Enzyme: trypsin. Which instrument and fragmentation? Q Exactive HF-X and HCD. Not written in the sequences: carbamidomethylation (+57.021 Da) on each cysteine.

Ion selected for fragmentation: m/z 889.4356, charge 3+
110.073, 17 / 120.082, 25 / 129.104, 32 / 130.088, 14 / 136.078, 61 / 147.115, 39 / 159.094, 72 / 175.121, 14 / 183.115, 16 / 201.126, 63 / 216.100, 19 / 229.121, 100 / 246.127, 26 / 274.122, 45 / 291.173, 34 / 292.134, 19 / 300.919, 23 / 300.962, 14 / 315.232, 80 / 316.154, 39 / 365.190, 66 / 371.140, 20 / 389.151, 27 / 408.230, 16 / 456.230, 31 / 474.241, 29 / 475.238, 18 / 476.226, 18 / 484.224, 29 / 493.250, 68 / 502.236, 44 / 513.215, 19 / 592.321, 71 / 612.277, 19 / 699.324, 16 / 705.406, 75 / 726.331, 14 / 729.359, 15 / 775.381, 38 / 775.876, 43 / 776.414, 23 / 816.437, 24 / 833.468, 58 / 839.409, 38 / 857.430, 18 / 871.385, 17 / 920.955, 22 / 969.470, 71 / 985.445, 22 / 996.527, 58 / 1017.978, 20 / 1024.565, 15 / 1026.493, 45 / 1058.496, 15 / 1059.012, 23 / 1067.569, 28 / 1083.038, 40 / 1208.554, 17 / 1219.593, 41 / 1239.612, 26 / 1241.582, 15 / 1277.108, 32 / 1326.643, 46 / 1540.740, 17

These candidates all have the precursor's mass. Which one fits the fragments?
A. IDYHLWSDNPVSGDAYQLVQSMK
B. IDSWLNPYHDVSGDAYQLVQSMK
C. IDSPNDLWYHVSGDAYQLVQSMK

The answer is B. Match counts for b and y ions: 14 for A, 21 for B and 15 for C.

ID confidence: 99%
Fragment assignments: 110.073 imm. H, 129.104 y1-H2O, 130.088 y1-NH3, 136.078 imm. Y, 147.115 y1, 159.094 imm. W, 201.126 a2, 216.100 QS internal, 229.121 b2, 246.127 SW-CO internal, 274.122 SW internal, 292.134 YQ internal, 316.154 b3, 365.190 y3, 371.140 DSW-H2O internal, 389.151 DSW internal, 408.230 y7-H2O^2+, 474.241 a4, 475.238 y4-H2O, 476.226 y4-NH3, 484.224 b4-H2O, 493.250 y4, 502.236 b4, 513.215 PYHD internal, 592.321 y5, 705.406 y6, 816.437 y7-NH3, 833.468 y7, 839.409 y15^2+, 969.470 y17^2+, 996.527 y8, 1017.978 y18-NH3^2+, 1026.493 y18^2+, 1067.569 y9, 1083.038 y19^2+, 1219.593 y21^2+, 1239.612 y11, 1241.582 b10, 1277.108 y22^2+, 1326.643 y12, 1540.740 y14